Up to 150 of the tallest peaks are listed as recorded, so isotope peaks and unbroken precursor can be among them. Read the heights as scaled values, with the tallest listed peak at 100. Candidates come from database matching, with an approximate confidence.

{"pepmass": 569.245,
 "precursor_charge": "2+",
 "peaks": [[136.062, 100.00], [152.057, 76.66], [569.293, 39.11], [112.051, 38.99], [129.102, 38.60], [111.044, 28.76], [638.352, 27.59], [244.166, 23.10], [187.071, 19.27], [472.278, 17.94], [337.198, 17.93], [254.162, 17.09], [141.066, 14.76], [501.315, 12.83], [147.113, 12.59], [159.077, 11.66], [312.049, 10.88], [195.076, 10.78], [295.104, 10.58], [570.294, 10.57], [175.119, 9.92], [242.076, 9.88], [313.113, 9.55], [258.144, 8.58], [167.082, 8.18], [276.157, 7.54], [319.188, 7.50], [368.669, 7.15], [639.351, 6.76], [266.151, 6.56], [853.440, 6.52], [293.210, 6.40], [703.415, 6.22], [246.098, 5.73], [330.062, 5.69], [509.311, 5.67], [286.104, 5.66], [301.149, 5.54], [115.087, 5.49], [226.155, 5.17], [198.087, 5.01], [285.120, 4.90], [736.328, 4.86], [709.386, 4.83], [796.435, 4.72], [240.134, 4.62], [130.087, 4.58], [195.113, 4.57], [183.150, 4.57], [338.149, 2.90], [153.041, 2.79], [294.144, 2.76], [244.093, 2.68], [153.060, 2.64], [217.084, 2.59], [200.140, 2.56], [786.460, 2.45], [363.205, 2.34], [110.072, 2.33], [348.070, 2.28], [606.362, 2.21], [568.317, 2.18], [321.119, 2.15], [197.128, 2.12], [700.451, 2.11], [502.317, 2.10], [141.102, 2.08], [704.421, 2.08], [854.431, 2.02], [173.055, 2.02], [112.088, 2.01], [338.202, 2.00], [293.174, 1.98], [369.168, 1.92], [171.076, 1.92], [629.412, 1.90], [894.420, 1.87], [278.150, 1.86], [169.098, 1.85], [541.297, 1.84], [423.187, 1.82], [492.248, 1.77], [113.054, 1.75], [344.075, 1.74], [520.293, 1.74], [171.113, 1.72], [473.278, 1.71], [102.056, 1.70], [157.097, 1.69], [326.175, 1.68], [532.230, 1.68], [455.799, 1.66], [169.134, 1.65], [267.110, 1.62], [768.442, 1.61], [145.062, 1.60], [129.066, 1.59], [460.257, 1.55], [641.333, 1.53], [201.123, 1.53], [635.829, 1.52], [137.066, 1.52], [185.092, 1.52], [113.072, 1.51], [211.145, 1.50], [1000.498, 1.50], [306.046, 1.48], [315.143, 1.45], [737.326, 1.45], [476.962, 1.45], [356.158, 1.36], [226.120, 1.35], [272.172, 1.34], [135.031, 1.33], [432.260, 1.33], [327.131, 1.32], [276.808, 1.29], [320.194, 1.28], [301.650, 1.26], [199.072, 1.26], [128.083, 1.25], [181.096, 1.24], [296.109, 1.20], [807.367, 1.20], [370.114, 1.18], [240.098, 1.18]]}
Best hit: ADGSAPS[Phospho]PVEK
Confidence: 99%
Elemental formula: C44H73N12O21P
Share of listed intensity explained: 23%
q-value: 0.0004
Source protein: NTF2 domain-containing protein (NCU09259, Q7SF51)
Organism: Neurospora crassa
Observed mass: 1136.475 Da
Residues whose order the peaks leave open: A1-D2, P6-S7, P8-V9
Fragment assignments: 102.056 immonium E, 129.102 y1-H2O, 130.087 y1-NH3, 147.113 y1, 159.077 a2, 187.071 b2, 244.093 b3, 258.144 y2-H2O, 276.157 y2, 313.113 b4-H2O, 368.669 y6²⁺, 369.168 y6²⁺ 13C, 472.278 y4, 473.278 y4 13C, 541.297 y5-H3PO4, 638.352 y6-H3PO4, 639.351 y6-H3PO4 13C, 709.386 y7-H3PO4, 736.328 y6, 737.326 y6 13C, 807.367 y7, 853.440 y9-H3PO4

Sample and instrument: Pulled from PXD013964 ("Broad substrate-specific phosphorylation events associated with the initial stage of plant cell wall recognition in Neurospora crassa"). Species of origin: Neurospora crassa. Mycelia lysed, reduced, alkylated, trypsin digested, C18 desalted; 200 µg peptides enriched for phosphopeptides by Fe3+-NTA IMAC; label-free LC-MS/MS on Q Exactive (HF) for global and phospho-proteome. Recorded for this sample: strain: FGSC 2489; genotype: wild type; medium: Vogel's salts, pre-grown on 2% sucrose; treatment: D-glucose; dose: 2 mM; time: 2 minute; extract: IMAC phosphopeptide enrichment. The proteins had been digested by trypsin.